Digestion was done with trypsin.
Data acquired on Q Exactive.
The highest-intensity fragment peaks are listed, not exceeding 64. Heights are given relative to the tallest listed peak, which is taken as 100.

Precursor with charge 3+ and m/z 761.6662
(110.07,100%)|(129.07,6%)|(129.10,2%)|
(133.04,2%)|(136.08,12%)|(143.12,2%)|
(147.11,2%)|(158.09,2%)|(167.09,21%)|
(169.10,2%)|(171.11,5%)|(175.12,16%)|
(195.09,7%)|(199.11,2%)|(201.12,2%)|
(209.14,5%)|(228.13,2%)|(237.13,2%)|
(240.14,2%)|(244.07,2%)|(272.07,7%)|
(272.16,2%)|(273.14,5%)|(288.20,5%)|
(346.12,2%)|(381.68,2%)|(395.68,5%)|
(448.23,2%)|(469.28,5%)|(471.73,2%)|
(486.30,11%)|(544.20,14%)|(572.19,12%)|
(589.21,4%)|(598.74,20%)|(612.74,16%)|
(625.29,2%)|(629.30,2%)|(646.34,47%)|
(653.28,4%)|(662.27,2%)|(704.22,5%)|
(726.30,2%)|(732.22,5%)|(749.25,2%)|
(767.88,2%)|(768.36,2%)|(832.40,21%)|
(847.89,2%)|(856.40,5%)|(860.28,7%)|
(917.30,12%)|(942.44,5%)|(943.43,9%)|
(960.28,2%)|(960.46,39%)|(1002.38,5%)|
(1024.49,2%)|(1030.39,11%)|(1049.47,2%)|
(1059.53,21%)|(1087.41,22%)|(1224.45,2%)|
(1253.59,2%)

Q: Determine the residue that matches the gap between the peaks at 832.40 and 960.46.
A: The observed gap, 128.06, agrees with the residue mass of glutamine (Q), 128.06.

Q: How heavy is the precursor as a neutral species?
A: 2281.977 Da, obtained as 3 × (m/z − 1.00728).

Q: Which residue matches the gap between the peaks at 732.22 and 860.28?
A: The difference is 128.06, which corresponds to glutamine (Q), residue mass 128.06.

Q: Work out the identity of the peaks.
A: [(175.12, "y1 +R"), (288.20, "y2 +L"), (486.30, "y4 +PT"), (646.34, "y5 +C(+57.02)"), (832.40, "y7 +AD"), (960.46, "y8 +Q"), (1059.53, "y9 +V"), (1253.59, "y11 +GH"), (856.40, "y15²⁺"), (272.07, "b2 +(-17.03)-QC(+57.02)"), (572.19, "b4 +YH"), (732.22, "b5 +C(+57.02)"), (860.28, "b6 +Q"), (917.30, "b7 +G"), (1030.39, "b8 +L"), (1087.41, "b9 +G"), (544.20, "b9²⁺"), (1224.45, "b10 +H"), (612.74, "b10²⁺"), (662.27, "b11²⁺ +V"), (726.30, "b12²⁺ +Q"), (158.09, "y1-NH3"), (469.28, "y4-NH3"), (629.30, "y5-NH3"), (942.44, "y8-H2O"), (943.43, "y8-NH3"), (471.73, "y8-H2O²⁺"), (767.88, "y14-NH3²⁺"), (847.89, "y15-NH3²⁺"), (244.07, "a2"), (704.22, "a5"), (143.12, "int GL-CO"), (167.09, "int GH-CO"), (171.11, "int GL"), (195.09, "int GH"), (199.11, "int PT"), (209.14, "int HV-CO"), (228.13, "int VQ"), (237.13, "int HV"), (346.12, "int C(+57.02)QG"), (110.07, "Imm-H"), (133.04, "Imm-C(cam)"), (136.08, "Imm-Y")]

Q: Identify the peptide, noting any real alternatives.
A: (-17.03)-QC(+57.02)YHC(+57.02)QGLGHVQADC(+57.02)PTLR - 99%

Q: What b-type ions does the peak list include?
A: b2, b4, b5, b6, b7, b8, b9, b10, b11 and b12.

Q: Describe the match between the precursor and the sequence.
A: That is an error of -0.5 ppm, since the calculated m/z is 761.6666.

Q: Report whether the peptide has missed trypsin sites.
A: Count: 0.

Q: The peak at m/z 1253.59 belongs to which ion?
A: m/z 1253.59 corresponds to y11, i.e. the last 11 residues (GHVQADCPTLR), charge 1+.